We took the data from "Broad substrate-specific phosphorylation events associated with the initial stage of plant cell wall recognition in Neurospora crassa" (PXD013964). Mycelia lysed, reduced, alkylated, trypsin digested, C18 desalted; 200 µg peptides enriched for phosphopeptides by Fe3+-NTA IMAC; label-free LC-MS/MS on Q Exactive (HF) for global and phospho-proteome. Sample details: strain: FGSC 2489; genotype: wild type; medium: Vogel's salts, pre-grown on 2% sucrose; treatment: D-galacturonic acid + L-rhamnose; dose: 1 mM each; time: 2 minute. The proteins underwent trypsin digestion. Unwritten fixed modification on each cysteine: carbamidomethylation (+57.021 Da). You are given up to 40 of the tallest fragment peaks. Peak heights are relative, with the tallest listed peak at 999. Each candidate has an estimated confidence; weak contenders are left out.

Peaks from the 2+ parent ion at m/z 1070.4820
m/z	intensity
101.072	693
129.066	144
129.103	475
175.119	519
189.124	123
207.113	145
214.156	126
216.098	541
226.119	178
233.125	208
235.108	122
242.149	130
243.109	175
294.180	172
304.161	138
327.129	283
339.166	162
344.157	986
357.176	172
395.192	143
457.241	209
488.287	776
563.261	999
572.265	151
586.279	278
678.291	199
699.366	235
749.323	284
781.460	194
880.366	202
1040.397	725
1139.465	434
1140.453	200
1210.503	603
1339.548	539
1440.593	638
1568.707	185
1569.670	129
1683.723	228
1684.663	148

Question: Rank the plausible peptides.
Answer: TNQLDKTEAVCMADCVER
Estimated confidence: 0.99

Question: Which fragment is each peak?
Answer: 175.119: y1, 304.161: y2, 563.261: y4, 678.291: y5, 749.323: y6, 880.366: y7, 1040.397: y8, 1139.465: y9, 1210.503: y10, 1339.548: y11, 1440.593: y12, 1683.723: y14, 216.098: b2, 344.157: b3, 457.241: b4, 572.265: b5, 327.129: b3-NH3, 214.156: int(QL-CO), 242.149: int(QL), 243.109: int(NQ), 357.176: int(QLD), 101.072: Imm-Q

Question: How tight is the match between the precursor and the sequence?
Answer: With a calculated m/z of 1070.4770, the error comes to +4.7 ppm.

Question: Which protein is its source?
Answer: Mitochondrial import inner membrane translocase subunit tim8 (tim8, Q9Y8C0), residues 54 to 71.

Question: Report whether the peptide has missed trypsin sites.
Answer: No cut occurred after K6, so the count is 1.

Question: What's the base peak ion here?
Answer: For m/z 563.261, the assignment is y4: the last 4 residues (CVER), charge 1+.